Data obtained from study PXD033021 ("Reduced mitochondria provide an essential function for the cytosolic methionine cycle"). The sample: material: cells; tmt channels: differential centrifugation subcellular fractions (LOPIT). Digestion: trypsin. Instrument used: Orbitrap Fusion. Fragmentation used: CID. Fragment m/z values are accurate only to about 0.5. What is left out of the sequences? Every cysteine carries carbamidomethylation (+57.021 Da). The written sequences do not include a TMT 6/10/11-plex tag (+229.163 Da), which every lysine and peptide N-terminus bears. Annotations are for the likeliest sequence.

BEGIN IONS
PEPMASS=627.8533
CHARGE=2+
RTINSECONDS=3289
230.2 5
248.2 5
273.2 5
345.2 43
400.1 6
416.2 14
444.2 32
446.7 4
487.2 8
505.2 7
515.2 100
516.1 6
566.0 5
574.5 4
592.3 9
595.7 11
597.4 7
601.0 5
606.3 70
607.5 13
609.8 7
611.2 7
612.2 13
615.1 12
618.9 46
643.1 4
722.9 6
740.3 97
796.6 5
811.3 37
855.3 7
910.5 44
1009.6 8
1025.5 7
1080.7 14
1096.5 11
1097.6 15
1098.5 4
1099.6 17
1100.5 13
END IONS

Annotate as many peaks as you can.
* 740.3 = y7
* 811.3 = y8
* 910.5 = y9
* 444.2 = b2
* 515.2 = b3
* 612.2 = b4
* 796.6 = b6
* 1009.6 = b8
* 1080.7 = b9
* 416.2 = a2
* 487.2 = a3
* 345.2 = y3 or b1
* 618.9 = parent-H2O^2
* 516.1 = b3 13C

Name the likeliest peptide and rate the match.
DVAPPSNVAR
Posterior probability: 0.99

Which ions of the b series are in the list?
b2, b3, b4, b6, b8 and b9.

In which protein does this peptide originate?
Uncharacterized protein (PAPYR_6531, A0ABQ8UEZ3), residues 849 to 858.

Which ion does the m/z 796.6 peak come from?
What appears at m/z 796.6 is b6, namely the first 6 residues (DVAPPS), charge 1+.

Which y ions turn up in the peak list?
y7, y8 and y9.